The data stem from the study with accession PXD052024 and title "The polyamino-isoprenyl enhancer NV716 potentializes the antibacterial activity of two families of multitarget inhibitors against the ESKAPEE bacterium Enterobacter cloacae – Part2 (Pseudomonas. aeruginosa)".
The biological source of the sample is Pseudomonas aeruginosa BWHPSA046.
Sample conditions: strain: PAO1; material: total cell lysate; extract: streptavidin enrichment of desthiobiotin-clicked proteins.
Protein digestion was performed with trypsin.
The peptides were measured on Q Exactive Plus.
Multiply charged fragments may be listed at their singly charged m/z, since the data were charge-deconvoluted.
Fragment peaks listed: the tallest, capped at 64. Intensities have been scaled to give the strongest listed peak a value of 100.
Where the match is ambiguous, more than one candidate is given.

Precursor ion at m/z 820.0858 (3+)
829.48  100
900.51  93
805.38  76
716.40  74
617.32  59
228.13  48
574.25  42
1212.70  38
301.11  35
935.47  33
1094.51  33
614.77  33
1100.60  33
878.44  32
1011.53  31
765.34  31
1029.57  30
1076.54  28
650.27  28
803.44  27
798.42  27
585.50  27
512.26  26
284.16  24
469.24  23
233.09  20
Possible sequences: {"ANDAAGDGTTTATVLAQAIVNE[Carbamidomethyl]GLK": 0.35}
Precursor neutral mass: 2457.236 Da
Marked peaks:
617.32 y5
716.40 y6
829.48 y7
900.51 y8
1212.70 y11
301.11 b3
1011.53 y9-17